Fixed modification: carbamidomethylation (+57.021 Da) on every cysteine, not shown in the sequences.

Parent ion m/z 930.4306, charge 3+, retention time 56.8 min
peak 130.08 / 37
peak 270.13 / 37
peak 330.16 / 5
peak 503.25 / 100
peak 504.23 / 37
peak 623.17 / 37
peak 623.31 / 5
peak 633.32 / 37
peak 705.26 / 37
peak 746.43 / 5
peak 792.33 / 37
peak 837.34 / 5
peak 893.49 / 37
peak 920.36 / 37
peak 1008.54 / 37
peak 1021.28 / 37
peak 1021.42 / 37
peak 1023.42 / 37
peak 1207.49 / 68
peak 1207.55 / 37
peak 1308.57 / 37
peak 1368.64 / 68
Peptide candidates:
1. RDLTFIFDTGSDLTWTQCEPCAR (0.99)
Calculated mass: 2788.2585 Da
Share of listed intensity explained: 62%
Order not shown by the fragments: R1-F5, T9-D12, C18-E19, P20-R23
Peaks accounted for: y4 503.25 | b5 633.32 | b6 746.43 | y6 792.33 | b7 893.49 | y7 920.36 | b8 1008.54 | y8 1021.42 | y9 1207.49 | y10 1308.57 | b12 1368.64

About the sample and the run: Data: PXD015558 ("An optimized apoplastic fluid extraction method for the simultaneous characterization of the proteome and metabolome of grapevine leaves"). The specimen is from Vitis vinifera. Apoplastic fluid from vacuum-infiltrated leaves; proteins precipitated with ammonium acetate in methanol, separated by 1D gel into two fractions, in-gel trypsin digestion; nanoLC425 Eksigent coupled to a TripleTOF 6600, search against NCBI Vitis vinifera. The sample: material: leaf apoplastic fluid; extract: apoplastic proteins, methanol/ammonium acetate precipitated, in-gel trypsin digest. Digestion protease: trypsin. The mass spectrometer was TripleTOF 6600.